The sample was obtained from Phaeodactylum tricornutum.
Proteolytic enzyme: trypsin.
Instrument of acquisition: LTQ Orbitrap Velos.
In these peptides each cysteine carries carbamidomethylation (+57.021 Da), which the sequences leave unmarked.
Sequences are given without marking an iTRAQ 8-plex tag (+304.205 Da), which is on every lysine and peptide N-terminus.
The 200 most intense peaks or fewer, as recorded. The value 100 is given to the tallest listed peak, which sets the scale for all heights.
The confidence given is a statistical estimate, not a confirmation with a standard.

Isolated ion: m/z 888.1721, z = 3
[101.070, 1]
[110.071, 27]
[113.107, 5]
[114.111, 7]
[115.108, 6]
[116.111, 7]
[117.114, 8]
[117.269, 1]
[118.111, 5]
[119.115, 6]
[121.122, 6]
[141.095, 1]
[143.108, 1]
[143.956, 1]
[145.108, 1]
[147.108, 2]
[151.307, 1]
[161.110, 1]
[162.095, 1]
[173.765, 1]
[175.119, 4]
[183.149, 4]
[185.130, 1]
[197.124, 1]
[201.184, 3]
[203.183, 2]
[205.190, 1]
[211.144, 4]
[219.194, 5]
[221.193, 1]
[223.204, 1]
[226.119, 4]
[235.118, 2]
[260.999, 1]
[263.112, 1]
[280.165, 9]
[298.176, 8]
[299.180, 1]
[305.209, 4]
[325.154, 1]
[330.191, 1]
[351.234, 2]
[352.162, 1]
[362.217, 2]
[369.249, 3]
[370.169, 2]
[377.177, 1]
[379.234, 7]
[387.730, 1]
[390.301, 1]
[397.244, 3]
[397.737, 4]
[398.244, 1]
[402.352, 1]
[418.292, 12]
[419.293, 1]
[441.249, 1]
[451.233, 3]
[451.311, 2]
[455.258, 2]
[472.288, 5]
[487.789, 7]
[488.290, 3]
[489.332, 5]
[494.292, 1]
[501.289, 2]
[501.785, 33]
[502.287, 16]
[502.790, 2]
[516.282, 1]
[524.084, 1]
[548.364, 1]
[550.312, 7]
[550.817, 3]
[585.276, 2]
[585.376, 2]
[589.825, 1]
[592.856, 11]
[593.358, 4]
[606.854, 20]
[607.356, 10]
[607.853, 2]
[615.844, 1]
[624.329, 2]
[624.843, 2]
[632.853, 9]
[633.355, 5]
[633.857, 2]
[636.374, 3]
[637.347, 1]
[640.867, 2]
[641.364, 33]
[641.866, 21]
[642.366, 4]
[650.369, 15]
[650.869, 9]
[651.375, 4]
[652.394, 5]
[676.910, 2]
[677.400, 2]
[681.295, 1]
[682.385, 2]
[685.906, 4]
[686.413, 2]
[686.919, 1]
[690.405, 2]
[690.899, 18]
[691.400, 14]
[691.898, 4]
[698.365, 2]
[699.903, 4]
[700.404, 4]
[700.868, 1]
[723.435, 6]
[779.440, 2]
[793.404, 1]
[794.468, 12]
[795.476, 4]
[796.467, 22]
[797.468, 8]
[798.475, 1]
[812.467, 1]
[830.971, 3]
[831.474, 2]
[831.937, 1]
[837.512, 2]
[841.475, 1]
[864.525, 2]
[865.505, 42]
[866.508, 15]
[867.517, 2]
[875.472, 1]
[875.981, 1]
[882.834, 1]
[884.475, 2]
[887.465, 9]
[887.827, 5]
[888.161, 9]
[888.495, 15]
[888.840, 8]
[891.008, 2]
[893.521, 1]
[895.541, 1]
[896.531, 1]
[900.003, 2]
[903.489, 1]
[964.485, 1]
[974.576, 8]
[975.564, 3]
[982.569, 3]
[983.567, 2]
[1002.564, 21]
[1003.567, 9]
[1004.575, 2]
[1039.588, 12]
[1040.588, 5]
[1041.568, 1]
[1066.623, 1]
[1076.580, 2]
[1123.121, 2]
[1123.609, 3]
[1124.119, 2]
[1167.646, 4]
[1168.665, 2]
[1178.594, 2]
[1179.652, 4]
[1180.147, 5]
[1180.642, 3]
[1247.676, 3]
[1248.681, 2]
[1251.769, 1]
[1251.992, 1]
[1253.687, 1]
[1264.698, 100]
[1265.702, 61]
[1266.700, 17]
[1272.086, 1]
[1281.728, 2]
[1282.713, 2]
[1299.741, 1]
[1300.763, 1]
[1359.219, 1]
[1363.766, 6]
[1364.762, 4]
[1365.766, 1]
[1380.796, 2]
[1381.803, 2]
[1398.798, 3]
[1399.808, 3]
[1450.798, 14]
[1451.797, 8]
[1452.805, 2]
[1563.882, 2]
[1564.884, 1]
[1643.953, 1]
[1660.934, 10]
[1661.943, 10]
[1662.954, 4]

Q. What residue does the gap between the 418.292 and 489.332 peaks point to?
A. Measured gap 71.040 versus residue mass 71.037: a match to alanine (A).

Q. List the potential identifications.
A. {"IAYAAAHPLSVPQGSVPNLPSIR": "99%"}

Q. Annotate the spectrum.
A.
ion	m/z
y1	175.119
y4	472.288
y5	585.376
y7	796.467
y8	895.541
y9	982.569
y10	1039.588
y11	1167.646
y12	1264.698
y12++	632.853
y13	1363.766
y13++	682.385
y14	1450.798
y15	1563.882
y16	1660.934
y16++	830.971
b1	418.292
b2	489.332
b3	652.394
b4	723.435
b5	794.468
b6	865.505
b7	1002.564
b7++	501.785
b8++	550.312
b9++	606.854
b10	1299.741
b10++	650.369
b11	1398.798
b11++	699.903
b13++	812.467
b15++	884.475
y4-NH3	455.258
y7-NH3	779.440
y12-NH3	1247.676
b10-H2O	1281.728
b10-H2O++	641.364
b11-H2O	1380.796
b11-H2O++	690.899
b15-H2O++	875.472
b21-NH3++	1179.652
a1	390.301
a6	837.512
a7	974.576
int PL-CO	183.149
int PL	211.144
int PQ	226.119
int HP	235.118
int PLS-H2O	280.165
int PLS	298.176
int PQGS	370.169
int PLSV	397.244
immonium Q	101.070
immonium H	110.071
tag reporter	113.107
tag reporter	114.111
tag reporter	115.108
tag reporter	116.111
tag reporter	117.114
tag reporter	118.111
tag reporter	119.115
tag reporter	121.122
int PLS M+1	299.180
int PLSV M+1	398.244
b1 M+1	419.293
b7++ M+1	502.287
b7++ M+2	502.790
b8++ M+1	550.817
b9++ M+1	607.356
b9++ M+2	607.853
y12++ M+1	633.355
y12++ M+2	633.857
b10-H2O++ M+1	641.866
b10-H2O++ M+2	642.366
b10++ M+1	650.869
b10++ M+2	651.375
b11-H2O++ M+1	691.400
b11-H2O++ M+2	691.898
b11++ M+1	700.404
b5 M+1	795.476
y7 M+1	797.468
y7 M+2	798.475
y16++ M+1	831.474
b6 M+1	866.508
b6 M+2	867.517
b15-H2O++ M+1	875.981
y9 M+1	983.567
b7 M+1	1003.567
b7 M+2	1004.575
y10 M+1	1040.588
b21-NH3++ M+1	1180.147
b21-NH3++ M+2	1180.642
y12-NH3 M+1	1248.681
y12 M+1	1265.702
y12 M+2	1266.700
y13 M+1	1364.762
y13 M+2	1365.766
b11-H2O M+1	1381.803
b11 M+1	1399.808
y14 M+1	1451.797
y14 M+2	1452.805
y15 M+1	1564.884
y16 M+1	1661.943
y16 M+2	1662.954

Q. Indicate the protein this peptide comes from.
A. Methyltransferase type 11 domain-containing protein (PTTT1_LOCUS30954, A0A8J9S821), residues 67 to 89.